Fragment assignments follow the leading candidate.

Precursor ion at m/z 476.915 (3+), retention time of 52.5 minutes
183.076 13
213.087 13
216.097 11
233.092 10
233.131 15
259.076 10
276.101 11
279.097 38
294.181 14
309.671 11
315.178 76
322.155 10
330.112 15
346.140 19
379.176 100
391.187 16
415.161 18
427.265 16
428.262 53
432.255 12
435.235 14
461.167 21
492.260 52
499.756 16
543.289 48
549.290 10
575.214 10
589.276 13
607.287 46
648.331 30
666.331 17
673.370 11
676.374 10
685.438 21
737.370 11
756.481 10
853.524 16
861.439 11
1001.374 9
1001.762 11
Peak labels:
  432.255 y3 +REK
  648.331 y5 +TD
  861.439 y7 +NV
  499.756 y8++ +H
  549.290 y9++ +V
  233.131 a2
Ranking:
* M(+15.99)LAVHNVTDREK - good, 90%
Modified residues: oxidation on M1 | Formula: C59H101N19O20S | Theoretical neutral mass: 1427.7191 Da | Share of listed intensity explained: 11% | Protein's organism: Chlorobaculum tepidum | Residues whose order the peaks leave open: M1-A3, N6-V7, T8-D9, R10-K12

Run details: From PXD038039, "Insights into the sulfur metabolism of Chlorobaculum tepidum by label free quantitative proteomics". Sample organism: Chlorobaculum tepidum TLS. Sample conditions: material: whole cell lysate; time: 40 hours post incubation. Digest: trypsin. Spectra were acquired by HCD fragmentation.